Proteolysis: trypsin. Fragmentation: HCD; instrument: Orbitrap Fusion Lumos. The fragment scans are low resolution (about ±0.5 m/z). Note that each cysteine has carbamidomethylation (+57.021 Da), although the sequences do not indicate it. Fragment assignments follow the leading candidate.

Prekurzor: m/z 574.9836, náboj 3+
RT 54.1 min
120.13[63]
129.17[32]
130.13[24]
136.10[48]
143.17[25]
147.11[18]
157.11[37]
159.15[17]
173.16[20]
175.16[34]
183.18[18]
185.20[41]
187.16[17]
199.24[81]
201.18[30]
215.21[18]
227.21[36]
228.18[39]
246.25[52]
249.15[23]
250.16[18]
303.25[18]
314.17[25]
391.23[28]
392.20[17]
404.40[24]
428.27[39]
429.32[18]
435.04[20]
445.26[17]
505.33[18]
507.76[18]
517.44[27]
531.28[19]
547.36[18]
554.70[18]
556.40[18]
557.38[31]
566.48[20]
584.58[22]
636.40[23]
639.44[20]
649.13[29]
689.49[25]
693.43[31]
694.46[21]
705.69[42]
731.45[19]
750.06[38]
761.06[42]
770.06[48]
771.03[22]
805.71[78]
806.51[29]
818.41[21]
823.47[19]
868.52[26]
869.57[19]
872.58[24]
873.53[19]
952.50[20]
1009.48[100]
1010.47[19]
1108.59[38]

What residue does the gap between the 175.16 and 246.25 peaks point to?
The step is 71.09; alanine (A) has residue mass 71.04 and matches it.

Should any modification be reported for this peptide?
The answer is no.

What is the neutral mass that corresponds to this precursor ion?
It is 1721.929 Da, since (m/z − 1.00728) × 3 gives that value.

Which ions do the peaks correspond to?
  175.16 y1 +R
  246.25 y2 +A
  731.45 y6
  868.52 y7 +H
  435.04 y7++
  584.58 y10++ +SLV
  649.13 y11++ +E
  705.69 y12++ +L
  770.06 y13++ +E
  805.71 y14++ +A
  185.20 b2 +IA
  314.17 b3 +E
  556.40 b5 +LE
  428.27 b8++ +SLV
  228.18 y2-H2O
  157.11 a2 or y1-H2O
  869.57 y7 M+1

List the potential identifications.
IAELESLVHELKDAR (0.99)

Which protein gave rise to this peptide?
Uncharacterized protein (A0A913XCH2), residues 1061 to 1075 (not unique: other genes encoding it, 1).

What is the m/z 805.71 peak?
m/z 805.71 is y14++: the last 14 residues (AELESLVHELKDAR), charge 2+.

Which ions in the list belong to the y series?
y1, y2, y6, y7, y10, y11, y12, y13 and y14.

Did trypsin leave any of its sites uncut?
1 in total, after K12.